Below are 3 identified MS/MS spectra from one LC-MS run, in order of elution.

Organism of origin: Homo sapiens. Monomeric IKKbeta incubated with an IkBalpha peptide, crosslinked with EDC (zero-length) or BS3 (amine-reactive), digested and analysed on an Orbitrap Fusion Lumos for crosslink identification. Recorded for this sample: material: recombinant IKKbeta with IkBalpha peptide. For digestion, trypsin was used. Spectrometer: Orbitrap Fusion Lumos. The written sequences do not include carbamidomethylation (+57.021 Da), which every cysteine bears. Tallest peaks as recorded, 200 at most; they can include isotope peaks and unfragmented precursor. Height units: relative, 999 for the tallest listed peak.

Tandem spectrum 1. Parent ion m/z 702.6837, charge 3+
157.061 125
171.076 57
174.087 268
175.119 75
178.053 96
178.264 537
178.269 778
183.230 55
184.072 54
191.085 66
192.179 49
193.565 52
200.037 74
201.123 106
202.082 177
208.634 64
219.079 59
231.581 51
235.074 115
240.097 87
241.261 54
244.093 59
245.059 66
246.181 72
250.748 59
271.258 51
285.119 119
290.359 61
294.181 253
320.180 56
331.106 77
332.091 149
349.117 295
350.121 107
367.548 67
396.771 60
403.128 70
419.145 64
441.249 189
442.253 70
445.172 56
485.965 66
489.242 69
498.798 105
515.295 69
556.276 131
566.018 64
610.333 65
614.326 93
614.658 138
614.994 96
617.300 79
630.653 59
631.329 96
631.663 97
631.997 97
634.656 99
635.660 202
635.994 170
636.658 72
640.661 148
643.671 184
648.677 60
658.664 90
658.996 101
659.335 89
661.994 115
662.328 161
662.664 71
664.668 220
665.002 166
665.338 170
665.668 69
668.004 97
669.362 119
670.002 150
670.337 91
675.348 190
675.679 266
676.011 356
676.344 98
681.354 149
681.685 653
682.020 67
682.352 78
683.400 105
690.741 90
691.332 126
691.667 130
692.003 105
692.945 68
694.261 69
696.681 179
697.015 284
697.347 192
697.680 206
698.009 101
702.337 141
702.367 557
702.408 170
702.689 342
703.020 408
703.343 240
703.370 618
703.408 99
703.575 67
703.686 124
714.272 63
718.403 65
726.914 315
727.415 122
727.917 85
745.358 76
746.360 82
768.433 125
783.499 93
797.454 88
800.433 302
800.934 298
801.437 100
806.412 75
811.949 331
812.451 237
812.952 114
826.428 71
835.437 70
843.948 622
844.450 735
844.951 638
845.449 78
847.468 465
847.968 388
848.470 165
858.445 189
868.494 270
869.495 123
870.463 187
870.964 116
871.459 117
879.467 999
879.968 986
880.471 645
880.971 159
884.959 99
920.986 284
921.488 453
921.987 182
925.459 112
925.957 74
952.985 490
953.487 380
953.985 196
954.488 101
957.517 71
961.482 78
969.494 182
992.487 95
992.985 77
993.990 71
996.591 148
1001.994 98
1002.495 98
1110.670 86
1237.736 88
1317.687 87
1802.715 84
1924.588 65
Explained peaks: 294.181 (y2+) | 441.249 (y3+) | 556.276 (y4+) | 669.362 (y5+) | 797.454 (y6+) | 868.494 (y7+) | 996.591 (y8+) | 498.798 (y8++) | 1237.736 (y10+) | 683.400 (y11++) | 726.914 (y12++) | 800.433 (y13++) | 843.948 (y14++) | 879.467 (y15++) | 952.985 (y16++) | 635.660 (y16+++) | 664.668 (y17+++) | 202.082 (b2+) | 349.117 (b3+) | 718.403 (y12-NH3++) | 768.433 (y13-CH4SO++) | 811.949 (y14-CH4SO++) | 835.437 (y14-NH3++) | 847.468 (y15-CH4SO++) | 870.463 (y15-H2O++) | 920.986 (y16-CH4SO++) | 184.072 (b2-H2O+) | 285.119 (b3-CH4SO+) | 331.106 (b3-H2O+) | 332.091 (b3-NH3+) | 403.128 (b4-NH3+) | 174.087 (a2+) | 681.354 (parent-CH4SO+++) | 696.681 (parent-H2O+++) | 697.015 (parent-NH3+++) | 702.689 (parent+++) | 350.121 (b3+ isotope) | 442.253 (y3+ isotope) | 635.994 (y16+++ isotope) | 665.002 (y17+++ isotope) | 665.338 (y17+++ 2nd isotope) | 665.668 (y17+++ 3rd isotope) | 697.347 (parent-NH3+++ isotope) | 697.680 (parent-NH3+++ 2nd isotope) | 698.009 (parent-NH3+++ 3rd isotope) | 703.020 (parent+++ isotope) | 727.415 (y12++ isotope) | 727.917 (y12++ 2nd isotope) | 800.934 (y13++ isotope) | 801.437 (y13++ 2nd isotope) | 812.451 (y14-CH4SO++ isotope) | 812.952 (y14-CH4SO++ 2nd isotope) | 844.450 (y14++ isotope) | 844.951 (y14++ 2nd isotope) | 845.449 (y14++ 3rd isotope) | 847.968 (y15-CH4SO++ isotope) | 848.470 (y15-CH4SO++ 2nd isotope) | 869.495 (y7+ isotope) | 870.964 (y15-H2O++ isotope) | 871.459 (y15-H2O++ 2nd isotope) | 879.968 (y15++ isotope) | 880.471 (y15++ 2nd isotope) | 880.971 (y15++ 3rd isotope) | 921.488 (y16-CH4SO++ isotope) | 921.987 (y16-CH4SO++ 2nd isotope) | 953.487 (y16++ isotope) | 953.985 (y16++ 2nd isotope) | 954.488 (y16++ 3rd isotope)
Possible sequences:
- NSM[+15.9949]ASM[+15.9949]SQQLKAKLDFFK: 0.99
Modifications: oxidation on M3 and oxidation on M6
Molecular formula: C91H148N24O29S2
Mass error: +0.3 ppm

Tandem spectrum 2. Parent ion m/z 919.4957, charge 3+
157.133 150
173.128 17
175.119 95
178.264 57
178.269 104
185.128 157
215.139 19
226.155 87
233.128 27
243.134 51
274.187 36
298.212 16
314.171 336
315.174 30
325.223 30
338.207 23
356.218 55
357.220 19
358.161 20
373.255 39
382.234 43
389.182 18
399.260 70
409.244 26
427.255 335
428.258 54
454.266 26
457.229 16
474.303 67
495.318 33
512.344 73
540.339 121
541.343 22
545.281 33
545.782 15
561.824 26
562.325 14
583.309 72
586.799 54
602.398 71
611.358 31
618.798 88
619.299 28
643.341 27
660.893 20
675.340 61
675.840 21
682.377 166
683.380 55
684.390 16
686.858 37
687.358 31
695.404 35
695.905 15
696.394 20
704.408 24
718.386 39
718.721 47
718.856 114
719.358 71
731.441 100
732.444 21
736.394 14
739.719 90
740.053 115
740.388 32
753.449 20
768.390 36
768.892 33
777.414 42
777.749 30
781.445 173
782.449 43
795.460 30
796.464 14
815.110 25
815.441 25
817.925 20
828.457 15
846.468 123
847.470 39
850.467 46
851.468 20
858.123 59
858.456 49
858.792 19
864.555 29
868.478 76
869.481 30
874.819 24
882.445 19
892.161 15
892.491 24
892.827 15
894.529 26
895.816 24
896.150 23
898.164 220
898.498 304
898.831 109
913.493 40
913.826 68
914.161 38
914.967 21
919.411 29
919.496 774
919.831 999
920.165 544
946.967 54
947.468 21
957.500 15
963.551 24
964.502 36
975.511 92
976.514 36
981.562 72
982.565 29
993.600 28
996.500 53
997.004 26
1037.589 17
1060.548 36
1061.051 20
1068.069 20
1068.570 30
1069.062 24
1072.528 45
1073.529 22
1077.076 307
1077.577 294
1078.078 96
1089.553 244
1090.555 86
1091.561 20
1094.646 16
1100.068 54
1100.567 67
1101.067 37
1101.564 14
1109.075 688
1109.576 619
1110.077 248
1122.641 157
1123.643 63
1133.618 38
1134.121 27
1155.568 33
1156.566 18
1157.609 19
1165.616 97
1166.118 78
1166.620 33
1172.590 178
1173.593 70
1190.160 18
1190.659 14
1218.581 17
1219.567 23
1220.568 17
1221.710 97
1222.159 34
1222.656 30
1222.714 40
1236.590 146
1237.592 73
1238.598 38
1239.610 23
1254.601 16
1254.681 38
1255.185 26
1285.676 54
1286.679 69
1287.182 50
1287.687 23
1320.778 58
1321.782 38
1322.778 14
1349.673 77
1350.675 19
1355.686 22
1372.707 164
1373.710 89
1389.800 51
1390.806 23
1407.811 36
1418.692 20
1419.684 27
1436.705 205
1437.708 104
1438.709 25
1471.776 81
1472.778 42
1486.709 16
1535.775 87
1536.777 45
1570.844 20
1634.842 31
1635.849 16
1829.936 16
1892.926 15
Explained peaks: 175.119 (y1+) | 274.187 (y2+) | 373.255 (y3+) | 474.303 (y4+) | 602.398 (y5+) | 731.441 (y6+) | 846.468 (y7+) | 975.511 (y8+) | 1089.553 (y9+) | 545.281 (y9++) | 1236.590 (y10+) | 618.798 (y10++) | 1349.673 (y11+) | 675.340 (y11++) | 1436.705 (y12+) | 718.856 (y12++) | 1535.775 (y13+) | 768.390 (y13++) | 1634.842 (y14+) | 817.925 (y14++) | 882.445 (y15++) | 1892.926 (y16+) | 946.967 (y16++) | 996.500 (y17++) | 1060.548 (y18++) | 1109.075 (y19++) | 1165.616 (y20++) | 1222.159 (y21++) | 815.110 (y21+++) | 1286.679 (y22++) | 858.123 (y22+++) | 895.816 (y23+++) | 185.128 (b2+) | 314.171 (b3+) | 427.255 (b4+) | 540.339 (b5+) | 864.555 (b8+) | 993.600 (b9+) | 1122.641 (b10+) | 561.824 (b10++) | 1221.710 (b11+) | 611.358 (b11++) | 1320.778 (b12+) | 660.893 (b12++) | 1407.811 (b13+) | 704.408 (b13++) | 828.457 (y7-H2O+) | 957.500 (y8-H2O+) | 1072.528 (y9-NH3+) | 1172.590 (y10-CH4SO+) | 1218.581 (y10-H2O+) | 1219.567 (y10-NH3+) | 586.799 (y10-CH4SO++) | 1285.676 (y11-CH4SO+) | 643.341 (y11-CH4SO++) | 1372.707 (y12-CH4SO+) | 1418.692 (y12-H2O+) | 1419.684 (y12-NH3+) | 686.858 (y12-CH4SO++) | 1471.776 (y13-CH4SO+) | 736.394 (y13-CH4SO++) | 1570.844 (y14-CH4SO+) | 914.967 (y16-CH4SO++) | 964.502 (y17-CH4SO++) | 1077.076 (y19-CH4SO++) | 1100.068 (y19-H2O++) | 1133.618 (y20-CH4SO++) | 1190.160 (y21-CH4SO++) | 1254.681 (y22-CH4SO++) | 409.244 (b4-H2O+) | 1389.800 (b13-H2O+) | 695.404 (b13-H2O++) | 157.133 (a2+) | 399.260 (a4+) | 512.344 (a5+) | 1094.646 (a10+) | 898.164 (parent-CH4SO+++) | 913.493 (parent-H2O+++) | 919.496 (parent+++) | 215.139 (LE-CO internal) | 226.155 (PK internal) | 243.134 (LE internal) | 325.223 (PKV internal) | 338.207 (LEL-H2O internal) | 356.218 (LEL internal) | 358.161 (VEE internal) | 454.266 (PKVE internal) | 457.229 (VEEV internal) | 583.309 (PKVEE internal) | 682.377 (PKVEEV internal) | 315.174 (b3+ isotope) | 357.220 (LEL internal isotope) | 428.258 (b4+ isotope) | 541.343 (b5+ isotope) | 545.782 (y9++ isotope) | 562.325 (b10++ isotope) | 619.299 (y10++ isotope) | 675.840 (y11++ isotope) | 683.380 (PKVEEV internal isotope) | 684.390 (PKVEEV internal 2nd isotope) | 687.358 (y12-CH4SO++ isotope) | 695.905 (b13-H2O++ isotope) | 719.358 (y12++ isotope) | 732.444 (y6+ isotope) | 768.892 (y13++ isotope) | 815.441 (y21+++ isotope) | 847.470 (y7+ isotope) | 858.456 (y22+++ isotope) | 858.792 (y22+++ 2nd isotope) | 896.150 (y23+++ isotope) | 898.498 (parent-CH4SO+++ isotope) | 898.831 (parent-CH4SO+++ 2nd isotope) | 913.826 (parent-H2O+++ isotope) | 914.161 (parent-H2O+++ 2nd isotope) | 919.831 (parent+++ isotope) | 920.165 (parent+++ 2nd isotope) | 947.468 (y16++ isotope) | 976.514 (y8+ isotope) | 997.004 (y17++ isotope) | 1061.051 (y18++ isotope) | 1073.529 (y9-NH3+ isotope) | 1077.577 (y19-CH4SO++ isotope) | 1078.078 (y19-CH4SO++ 2nd isotope) | 1090.555 (y9+ isotope) | 1091.561 (y9+ 2nd isotope) | 1100.567 (y19-H2O++ isotope) | 1101.067 (y19-H2O++ 2nd isotope) | 1101.564 (y19-H2O++ 3rd isotope) | 1109.576 (y19++ isotope) | 1110.077 (y19++ 2nd isotope) | 1123.643 (b10+ isotope) | 1134.121 (y20-CH4SO++ isotope) | 1166.118 (y20++ isotope) | 1166.620 (y20++ 2nd isotope) | 1173.593 (y10-CH4SO+ isotope) | 1190.659 (y21-CH4SO++ isotope) | 1220.568 (y10-NH3+ isotope) | 1222.656 (y21++ isotope) | 1222.714 (b11+ isotope) | 1237.592 (y10+ isotope) | 1238.598 (y10+ 2nd isotope) | 1239.610 (y10+ 3rd isotope) | 1255.185 (y22-CH4SO++ isotope) | 1287.182 (y22++ isotope) | 1287.687 (y22++ 2nd isotope) | 1321.782 (b12+ isotope) | 1322.778 (b12+ 2nd isotope) | 1350.675 (y11+ isotope) | 1373.710 (y12-CH4SO+ isotope) | 1390.806 (b13-H2O+ isotope) | 1437.708 (y12+ isotope) | 1438.709 (y12+ 2nd isotope) | 1472.778 (y13-CH4SO+ isotope) | 1536.777 (y13+ isotope) | 1635.849 (y14+ isotope)
Possible sequences:
- ALELLPKVEEVVSLM[+15.9949]NEDEKTVVR: 0.99
Modifications: oxidation on M15
Molecular formula: C120H206N30O41S
Mass error: -0.9 ppm

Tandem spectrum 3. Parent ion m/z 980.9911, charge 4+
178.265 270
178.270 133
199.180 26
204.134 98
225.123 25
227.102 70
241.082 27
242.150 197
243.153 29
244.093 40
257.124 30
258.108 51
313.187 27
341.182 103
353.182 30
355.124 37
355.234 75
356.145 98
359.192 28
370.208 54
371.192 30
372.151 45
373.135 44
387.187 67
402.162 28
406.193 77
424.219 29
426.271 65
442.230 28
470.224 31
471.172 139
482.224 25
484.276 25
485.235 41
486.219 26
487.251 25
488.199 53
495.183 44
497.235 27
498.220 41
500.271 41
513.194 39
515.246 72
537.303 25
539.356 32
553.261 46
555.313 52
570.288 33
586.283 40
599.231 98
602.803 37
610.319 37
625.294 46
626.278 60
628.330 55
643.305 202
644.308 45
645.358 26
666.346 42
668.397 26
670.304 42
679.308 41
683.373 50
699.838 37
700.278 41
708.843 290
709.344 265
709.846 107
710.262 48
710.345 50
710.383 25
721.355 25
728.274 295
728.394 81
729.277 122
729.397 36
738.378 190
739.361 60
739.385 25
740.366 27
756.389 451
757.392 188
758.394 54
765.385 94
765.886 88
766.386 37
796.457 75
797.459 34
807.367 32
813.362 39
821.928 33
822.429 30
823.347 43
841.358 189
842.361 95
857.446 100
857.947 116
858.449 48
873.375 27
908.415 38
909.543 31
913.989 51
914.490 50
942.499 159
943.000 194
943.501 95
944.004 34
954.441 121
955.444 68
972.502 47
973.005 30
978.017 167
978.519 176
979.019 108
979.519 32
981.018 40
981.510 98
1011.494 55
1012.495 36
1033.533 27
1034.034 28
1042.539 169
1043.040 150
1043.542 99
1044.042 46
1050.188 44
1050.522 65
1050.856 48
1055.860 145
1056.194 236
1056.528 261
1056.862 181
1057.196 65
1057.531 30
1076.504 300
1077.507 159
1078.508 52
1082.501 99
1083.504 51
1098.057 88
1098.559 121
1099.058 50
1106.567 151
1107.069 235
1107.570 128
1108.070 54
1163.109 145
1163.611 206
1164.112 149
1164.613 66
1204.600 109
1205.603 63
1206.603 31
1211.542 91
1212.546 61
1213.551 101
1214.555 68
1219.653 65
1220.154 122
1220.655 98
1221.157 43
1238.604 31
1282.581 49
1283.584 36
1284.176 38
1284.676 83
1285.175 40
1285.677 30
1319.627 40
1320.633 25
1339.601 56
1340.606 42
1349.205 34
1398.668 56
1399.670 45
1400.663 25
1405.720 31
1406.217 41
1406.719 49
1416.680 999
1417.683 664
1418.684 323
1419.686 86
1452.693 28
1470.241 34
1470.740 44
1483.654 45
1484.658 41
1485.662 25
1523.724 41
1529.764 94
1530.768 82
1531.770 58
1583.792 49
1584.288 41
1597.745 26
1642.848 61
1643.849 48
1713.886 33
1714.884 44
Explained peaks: 204.134 (y2+) | 406.193 (y4+) | 679.308 (y6+) | 807.367 (y7+) | 908.415 (y8+) | 1076.504 (y10+) | 1204.600 (y11+) | 602.803 (y11++) | 1319.627 (y12+) | 1416.680 (y13+) | 708.843 (y13++) | 1529.764 (y14+) | 765.385 (y14++) | 1642.848 (y15+) | 821.928 (y15++) | 1713.886 (y16+) | 857.446 (y16++) | 913.989 (y17++) | 942.499 (y18++) | 978.017 (y19++) | 1042.539 (y20++) | 1106.567 (y21++) | 1163.109 (y22++) | 1219.653 (y23++) | 1284.176 (y24++) | 1405.720 (y26++) | 1470.241 (y27++) | 1055.860 (y29+++) | 242.150 (b2+) | 370.208 (b3+) | 485.235 (b4+) | 586.283 (b5+) | 643.305 (b6+) | 756.389 (b7+) | 1483.654 (b13+) | 1398.668 (y13-H2O+) | 699.838 (y13-H2O++) | 1033.533 (y20-H2O++) | 1098.057 (y21-NH3++) | 225.123 (b2-NH3+) | 353.182 (b3-NH3+) | 625.294 (b6-H2O+) | 626.278 (b6-NH3+) | 738.378 (b7-H2O+) | 739.361 (b7-NH3+) | 728.394 (a7+) | 227.102 (PE internal) | 244.093 (QD internal) | 257.124 (QQ internal) | 258.108 (QE internal) | 313.187 (AGLA internal) | 341.182 (PDK internal) | 355.124 (EDQ-H2O internal) | 355.234 (LLQ internal) | 356.145 (PEE internal) | 371.192 (QEL internal) | 372.151 (QQD internal) | 373.135 (EDQ internal) | 387.187 (DTGI internal) | 402.162 (QDTG internal) | 442.230 (LQEA internal) | 471.172 (PEED internal) | 484.276 (QELL internal) | 486.219 (DQEL internal) | 599.231 (PEEDQ internal) | 610.319 (PDKPAT internal) | 728.274 (PEEDQE internal) | 243.153 (b2+ isotope) | 644.308 (b6+ isotope) | 709.344 (y13++ isotope) | 709.846 (y13++ 2nd isotope) | 710.345 (y13++ 3rd isotope) | 729.277 (PEEDQE internal isotope) | 729.397 (a7+ isotope) | 739.385 (b7-H2O+ isotope) | 740.366 (b7-NH3+ isotope) | 757.392 (b7+ isotope) | 758.394 (b7+ 2nd isotope) | 765.886 (y14++ isotope) | 766.386 (y14++ 2nd isotope) | 822.429 (y15++ isotope) | 857.947 (y16++ isotope) | 858.449 (y16++ 2nd isotope) | 914.490 (y17++ isotope) | 943.000 (y18++ isotope) | 943.501 (y18++ 2nd isotope) | 944.004 (y18++ 3rd isotope) | 978.519 (y19++ isotope) | 979.019 (y19++ 2nd isotope) | 979.519 (y19++ 3rd isotope) | 1034.034 (y20-H2O++ isotope) | 1043.040 (y20++ isotope) | 1043.542 (y20++ 2nd isotope) | 1044.042 (y20++ 3rd isotope) | 1056.194 (y29+++ isotope) | 1056.528 (y29+++ 2nd isotope) | 1056.862 (y29+++ 3rd isotope) | 1077.507 (y10+ isotope) | 1078.508 (y10+ 2nd isotope) | 1098.559 (y21-NH3++ isotope) | 1099.058 (y21-NH3++ 2nd isotope) | 1107.069 (y21++ isotope) | 1107.570 (y21++ 2nd isotope) | 1108.070 (y21++ 3rd isotope) | 1163.611 (y22++ isotope) | 1164.112 (y22++ 2nd isotope) | 1164.613 (y22++ 3rd isotope) | 1205.603 (y11+ isotope) | 1206.603 (y11+ 2nd isotope) | 1220.154 (y23++ isotope) | 1220.655 (y23++ 2nd isotope) | 1221.157 (y23++ 3rd isotope) | 1284.676 (y24++ isotope) | 1285.175 (y24++ 2nd isotope) | 1285.677 (y24++ 3rd isotope) | 1320.633 (y12+ isotope) | 1399.670 (y13-H2O+ isotope) | 1400.663 (y13-H2O+ 2nd isotope) | 1406.217 (y26++ isotope) | 1406.719 (y26++ 2nd isotope) | 1417.683 (y13+ isotope) | 1418.684 (y13+ 2nd isotope) | 1419.686 (y13+ 3rd isotope) | 1470.740 (y27++ isotope) | 1484.658 (b13+ isotope) | 1485.662 (b13+ 2nd isotope) | 1530.768 (y14+ isotope) | 1531.770 (y14+ 2nd isotope) | 1643.849 (y15+ isotope) | 1714.884 (y16+ isotope)
Possible sequences:
- IQQDTGIPEEDQELLQEAGLALIPDKPATQCISDGK: 0.99
Modifications: only the fixed ones
Molecular formula: C167H274N44O62S
Mass error: -0.2 ppm